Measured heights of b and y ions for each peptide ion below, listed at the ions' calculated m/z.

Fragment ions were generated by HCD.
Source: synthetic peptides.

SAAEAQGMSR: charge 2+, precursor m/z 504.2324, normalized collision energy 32
> 159.076 (659) (b_2)
> 175.119 (56) (y_1)
> 230.114 (313) (b_3)
> 262.151 (107) (y_2)
> 289.639 (17) (y_5^2+)
> 325.158 (38) (y_6^2+)
> 359.156 (94) (b_4)
> 393.191 (61) (y_3)
> 425.198 (14) (y_8^2+)
> 430.193 (36) (b_5)
> 450.213 (520) (y_4)
> 578.271 (493) (y_5)
> 649.309 (999) (y_6)
> 778.351 (572) (y_7)
> 849.388 (700) (y_8)
> 920.425 (15) (y_9)

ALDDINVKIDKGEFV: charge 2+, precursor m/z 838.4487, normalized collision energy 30
> 118.086 (41) (y_1)
> 185.128 (458) (b_2)
> 265.155 (457) (y_2)
> 300.155 (248) (b_3)
> 415.182 (999) (b_4)
> 451.219 (25) (y_4)
> 468.263 (20) (y_8^2+)
> 528.266 (202) (b_5)
> 574.819 (123) (y_10^2+)
> 579.314 (224) (y_5)
> 631.361 (254) (y_11^2+)
> 641.854 (45) (b_12^2+)
> 642.309 (151) (b_6)
> 688.875 (290) (y_12^2+)
> 694.341 (301) (y_6)
> 706.375 (326) (b_13^2+)
> 741.378 (256) (b_7)
> 746.388 (381) (y_13^2+)
> 779.909 (200) (b_14^2+)
> 802.930 (123) (y_14^2+)
> 807.425 (299) (y_7)
> 869.473 (31) (b_8)
> 935.520 (682) (y_8)
> 982.557 (142) (b_9)
> 1034.588 (213) (y_9)
> 1097.584 (118) (b_10)
> 1148.631 (484) (y_10)
> 1225.679 (81) (b_11)
> 1261.715 (75) (y_11)
> 1282.700 (32) (b_12)
> 1376.742 (54) (y_12)
> 1411.743 (132) (b_13)
> 1491.769 (119) (y_13)

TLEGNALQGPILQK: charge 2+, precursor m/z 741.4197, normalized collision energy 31
> 147.113 (339) (y_1)
> 215.139 (823) (b_2)
> 275.171 (197) (y_2)
> 344.182 (154) (b_3)
> 388.255 (384) (y_3)
> 401.203 (66) (b_4)
> 586.283 (184) (b_6)
> 598.392 (250) (y_5)
> 655.414 (999) (y_6)
> 699.367 (113) (b_7)
> 783.472 (450) (y_7)
> 827.426 (80) (b_8)
> 884.447 (92) (b_9)
> 896.556 (633) (y_8)
> 967.594 (295) (y_9)
> 1081.636 (141) (y_10)
> 1138.658 (518) (y_11)
> 1267.700 (376) (y_12)